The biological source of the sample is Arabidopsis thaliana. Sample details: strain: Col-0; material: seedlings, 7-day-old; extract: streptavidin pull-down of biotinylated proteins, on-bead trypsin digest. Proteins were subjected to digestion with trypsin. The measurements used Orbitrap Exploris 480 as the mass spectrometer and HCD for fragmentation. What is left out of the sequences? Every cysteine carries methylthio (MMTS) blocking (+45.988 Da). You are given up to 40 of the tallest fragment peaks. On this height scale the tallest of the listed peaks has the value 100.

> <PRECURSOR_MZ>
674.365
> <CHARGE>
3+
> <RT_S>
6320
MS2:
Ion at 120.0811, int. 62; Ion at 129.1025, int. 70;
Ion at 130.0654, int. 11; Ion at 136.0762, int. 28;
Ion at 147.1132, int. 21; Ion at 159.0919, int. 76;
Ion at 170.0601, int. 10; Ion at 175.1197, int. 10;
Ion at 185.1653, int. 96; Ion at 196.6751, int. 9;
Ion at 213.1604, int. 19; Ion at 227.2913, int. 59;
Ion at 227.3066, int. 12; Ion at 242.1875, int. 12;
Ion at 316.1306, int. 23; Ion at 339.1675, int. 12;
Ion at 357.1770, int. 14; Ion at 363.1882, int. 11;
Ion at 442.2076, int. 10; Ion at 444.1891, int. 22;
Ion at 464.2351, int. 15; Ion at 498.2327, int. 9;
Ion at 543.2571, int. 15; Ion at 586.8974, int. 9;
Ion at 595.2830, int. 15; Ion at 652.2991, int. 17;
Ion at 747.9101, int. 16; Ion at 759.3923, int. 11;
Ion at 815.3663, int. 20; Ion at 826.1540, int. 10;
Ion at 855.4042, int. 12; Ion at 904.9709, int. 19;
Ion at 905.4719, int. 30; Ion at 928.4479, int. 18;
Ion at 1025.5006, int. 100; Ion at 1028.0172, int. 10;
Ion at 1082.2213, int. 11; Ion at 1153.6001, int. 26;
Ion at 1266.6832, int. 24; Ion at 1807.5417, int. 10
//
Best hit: LVWEQVLKPLYGMTTDK
Confidence in the match: almost certain
Modifications: none
Calculated mass: 2020.0703 Da
Bonds covered: 11 of 16
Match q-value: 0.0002
Stretches of unproven order: L1-V2, W3-V6, T15-D16
Fragment assignments: 147.1132 -> y1, 363.1882 -> y3, 464.2351 -> y4, 595.2830 -> y5, 652.2991 -> y6, 815.3663 -> y7, 928.4479 -> y8, 1025.5006 -> y9, 1153.6001 -> y10, 1266.6832 -> y11, 904.9709 -> y15²⁺, 213.1604 -> b2, 129.1025 -> y1-H2O, 185.1653 -> a2, 242.1875 -> internal LK, 316.1306 -> internal WE, 339.1675 -> internal EQV-H2O, 357.1770 -> internal EQV, 444.1891 -> internal WEQ, 543.2571 -> internal VWEQ, 136.0762 -> Y immonium, 159.0919 -> W immonium, 905.4719 -> y15²⁺ isotope